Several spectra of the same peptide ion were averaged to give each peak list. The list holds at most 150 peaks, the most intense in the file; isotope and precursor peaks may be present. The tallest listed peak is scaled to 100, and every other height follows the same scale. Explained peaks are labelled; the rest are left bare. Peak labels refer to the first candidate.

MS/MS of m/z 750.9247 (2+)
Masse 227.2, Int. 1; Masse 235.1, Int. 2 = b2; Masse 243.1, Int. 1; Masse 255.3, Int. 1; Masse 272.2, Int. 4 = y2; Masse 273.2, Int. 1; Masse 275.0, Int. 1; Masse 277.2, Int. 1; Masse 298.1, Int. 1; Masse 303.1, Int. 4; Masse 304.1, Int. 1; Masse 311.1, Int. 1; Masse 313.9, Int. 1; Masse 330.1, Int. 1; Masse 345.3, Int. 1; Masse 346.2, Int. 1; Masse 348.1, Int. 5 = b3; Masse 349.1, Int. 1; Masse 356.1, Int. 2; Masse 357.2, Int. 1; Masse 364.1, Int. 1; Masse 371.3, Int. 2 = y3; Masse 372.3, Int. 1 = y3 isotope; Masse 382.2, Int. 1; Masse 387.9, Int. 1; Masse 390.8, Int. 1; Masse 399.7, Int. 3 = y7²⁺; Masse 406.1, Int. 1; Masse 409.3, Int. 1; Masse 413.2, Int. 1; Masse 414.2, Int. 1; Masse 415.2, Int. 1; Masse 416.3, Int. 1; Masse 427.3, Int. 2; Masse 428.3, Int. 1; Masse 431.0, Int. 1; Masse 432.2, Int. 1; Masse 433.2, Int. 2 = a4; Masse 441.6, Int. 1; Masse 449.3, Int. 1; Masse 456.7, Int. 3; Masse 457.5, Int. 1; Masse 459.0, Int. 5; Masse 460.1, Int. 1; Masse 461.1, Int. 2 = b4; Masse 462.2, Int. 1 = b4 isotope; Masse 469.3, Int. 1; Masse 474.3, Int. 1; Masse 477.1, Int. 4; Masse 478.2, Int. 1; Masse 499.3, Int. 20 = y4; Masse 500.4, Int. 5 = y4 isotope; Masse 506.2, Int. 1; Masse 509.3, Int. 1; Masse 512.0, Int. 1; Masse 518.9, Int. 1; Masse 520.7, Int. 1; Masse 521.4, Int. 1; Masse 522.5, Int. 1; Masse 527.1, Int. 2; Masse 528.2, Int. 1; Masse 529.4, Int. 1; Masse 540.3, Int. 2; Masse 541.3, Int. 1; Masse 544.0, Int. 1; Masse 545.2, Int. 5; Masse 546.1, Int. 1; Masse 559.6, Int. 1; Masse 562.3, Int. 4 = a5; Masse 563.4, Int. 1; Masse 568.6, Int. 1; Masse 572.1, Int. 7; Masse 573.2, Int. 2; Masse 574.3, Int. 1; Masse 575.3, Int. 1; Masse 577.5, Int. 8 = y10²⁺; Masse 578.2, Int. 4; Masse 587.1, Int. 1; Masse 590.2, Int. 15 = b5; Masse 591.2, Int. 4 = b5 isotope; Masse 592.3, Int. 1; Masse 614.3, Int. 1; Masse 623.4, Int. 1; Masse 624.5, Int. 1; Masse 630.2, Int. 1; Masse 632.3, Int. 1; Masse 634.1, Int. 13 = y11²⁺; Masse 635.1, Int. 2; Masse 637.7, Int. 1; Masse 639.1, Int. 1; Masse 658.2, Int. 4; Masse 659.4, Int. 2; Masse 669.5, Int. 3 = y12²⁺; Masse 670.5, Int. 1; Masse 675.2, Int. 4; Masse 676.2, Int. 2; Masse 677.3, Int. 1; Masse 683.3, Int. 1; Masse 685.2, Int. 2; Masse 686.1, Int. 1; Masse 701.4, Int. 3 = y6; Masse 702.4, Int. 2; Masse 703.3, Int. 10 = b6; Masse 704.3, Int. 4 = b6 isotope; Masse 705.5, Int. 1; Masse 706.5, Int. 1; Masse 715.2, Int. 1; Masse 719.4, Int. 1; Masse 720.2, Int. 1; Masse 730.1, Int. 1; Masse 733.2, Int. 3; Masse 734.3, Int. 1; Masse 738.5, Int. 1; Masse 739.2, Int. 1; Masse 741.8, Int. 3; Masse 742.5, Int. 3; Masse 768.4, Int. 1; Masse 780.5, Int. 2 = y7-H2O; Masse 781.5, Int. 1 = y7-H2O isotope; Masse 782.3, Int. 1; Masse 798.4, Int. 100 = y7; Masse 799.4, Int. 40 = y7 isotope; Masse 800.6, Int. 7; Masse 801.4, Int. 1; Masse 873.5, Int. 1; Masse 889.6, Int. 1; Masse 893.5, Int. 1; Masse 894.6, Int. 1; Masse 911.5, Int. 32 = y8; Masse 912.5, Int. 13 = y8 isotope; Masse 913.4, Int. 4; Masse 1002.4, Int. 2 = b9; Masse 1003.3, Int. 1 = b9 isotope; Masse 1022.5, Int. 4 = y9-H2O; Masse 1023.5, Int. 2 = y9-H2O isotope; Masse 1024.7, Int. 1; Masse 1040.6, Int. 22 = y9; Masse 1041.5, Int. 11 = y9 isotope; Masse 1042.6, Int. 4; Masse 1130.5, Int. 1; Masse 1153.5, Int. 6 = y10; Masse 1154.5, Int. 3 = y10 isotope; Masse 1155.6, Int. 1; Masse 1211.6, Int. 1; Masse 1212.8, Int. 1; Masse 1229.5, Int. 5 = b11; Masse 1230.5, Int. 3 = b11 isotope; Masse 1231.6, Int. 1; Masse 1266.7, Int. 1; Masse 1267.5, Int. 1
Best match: YALLEIPSDKVPR (near certain, 99%)
Modifications: none
Elemental formula: C69H113N17O20
From protein: Polyphosphate kinase (ppk, P0A7B1)
Residues whose order the peaks leave open: S8-D9, P12-R13

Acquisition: The sample was sourced from Escherichia coli. Fragmentation | CID. Expect fragment mass errors of up to 0.5 m/z.